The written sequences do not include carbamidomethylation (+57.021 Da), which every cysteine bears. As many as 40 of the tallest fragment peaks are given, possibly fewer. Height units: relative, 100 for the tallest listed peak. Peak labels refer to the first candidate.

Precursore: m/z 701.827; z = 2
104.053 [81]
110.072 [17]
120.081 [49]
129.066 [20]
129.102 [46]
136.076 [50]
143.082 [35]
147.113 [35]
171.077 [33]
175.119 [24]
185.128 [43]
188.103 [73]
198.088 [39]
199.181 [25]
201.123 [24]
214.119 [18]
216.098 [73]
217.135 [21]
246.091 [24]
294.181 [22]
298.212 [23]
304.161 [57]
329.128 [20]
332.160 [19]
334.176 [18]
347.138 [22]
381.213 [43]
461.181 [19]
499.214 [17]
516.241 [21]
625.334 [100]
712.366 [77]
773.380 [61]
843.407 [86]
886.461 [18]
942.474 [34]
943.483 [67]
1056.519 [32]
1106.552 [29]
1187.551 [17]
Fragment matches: 147.113 [y1]; 294.181 [y2]; 381.213 [y3]; 625.334 [y5]; 712.366 [y6]; 843.407 [y7]; 942.474 [y8]; 1056.519 [y9]; 1187.551 [y10]; 216.098 [b2]; 347.138 [b3]; 461.181 [b4]; 129.102 [y1-H2O]; 198.088 [b2-H2O]; 329.128 [b3-H2O]; 188.103 [a2]; 214.119 [internal NV]; 246.091 [internal MN]; 332.160 [internal SPF]; 104.053 [imm(M)]; 120.081 [imm(F)]
Assignment: NTMNVMSPFSFK (99%)
PTMs: none
Matched intensity: 61%
Organism: Dicentrarchus labrax
Measured neutral mass: 1401.639 Da
Cleavage: one end was not made by the enzyme
Order not shown by the fragments: N1-T2, P8-F9

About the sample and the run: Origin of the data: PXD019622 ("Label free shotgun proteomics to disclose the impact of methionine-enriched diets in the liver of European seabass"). This sample is of Dicentrarchus labrax origin. The sample: material: liver; time: 85 days of feeding. Peptides were generated by digestion with trypsin. The data come from Q Exactive.